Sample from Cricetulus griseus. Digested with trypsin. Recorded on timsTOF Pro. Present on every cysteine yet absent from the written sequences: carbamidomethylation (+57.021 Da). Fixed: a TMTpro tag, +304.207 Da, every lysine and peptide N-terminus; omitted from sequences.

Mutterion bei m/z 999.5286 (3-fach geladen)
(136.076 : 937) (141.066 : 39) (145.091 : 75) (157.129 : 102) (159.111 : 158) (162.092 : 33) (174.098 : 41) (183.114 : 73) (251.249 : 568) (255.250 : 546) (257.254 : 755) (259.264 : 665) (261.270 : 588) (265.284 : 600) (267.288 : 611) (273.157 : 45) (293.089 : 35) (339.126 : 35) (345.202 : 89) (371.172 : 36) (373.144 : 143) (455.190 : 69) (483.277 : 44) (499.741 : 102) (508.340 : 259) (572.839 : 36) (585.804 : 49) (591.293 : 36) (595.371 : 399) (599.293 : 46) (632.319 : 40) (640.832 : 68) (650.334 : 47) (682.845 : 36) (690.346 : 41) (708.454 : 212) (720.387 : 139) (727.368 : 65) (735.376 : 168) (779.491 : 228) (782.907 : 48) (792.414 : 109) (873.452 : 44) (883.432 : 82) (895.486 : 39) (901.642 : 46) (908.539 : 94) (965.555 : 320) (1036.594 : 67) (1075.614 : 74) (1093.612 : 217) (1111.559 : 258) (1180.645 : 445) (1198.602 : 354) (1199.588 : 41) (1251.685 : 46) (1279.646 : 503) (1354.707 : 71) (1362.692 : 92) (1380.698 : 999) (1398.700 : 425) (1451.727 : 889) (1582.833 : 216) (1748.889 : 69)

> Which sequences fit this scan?
- EGTQYDLSVTALYASGAGEALSGK (almost certain)

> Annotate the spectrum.
508.340 (y2), 595.371 (y3), 708.454 (y4), 779.491 (y5), 908.539 (y6), 965.555 (y7), 483.277 (y7²⁺), 1036.594 (y8), 1093.612 (y9), 1180.645 (y10), 1251.685 (y11), 720.387 (b4), 1111.559 (b7), 1398.700 (b10), 1582.833 (b12), 1075.614 (y9-H2O), 1279.646 (b9-H2O), 1380.698 (b10-H2O), 1451.727 (b11-H2O), 136.076 (imm. Y)

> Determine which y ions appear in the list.
y2, y3, y4, y5, y6, y7, y8, y9, y10 and y11.

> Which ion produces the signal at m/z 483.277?
The peak at m/z 483.277 is the ion y7²⁺, which here means the last 7 residues (GEALSGK), charge 2+.

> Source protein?
Collagen alpha-1(XII) chain (H671_4g11986, A0A061I412), residues 875 to 898; the same sequence is also encoded elsewhere (other genes: 2).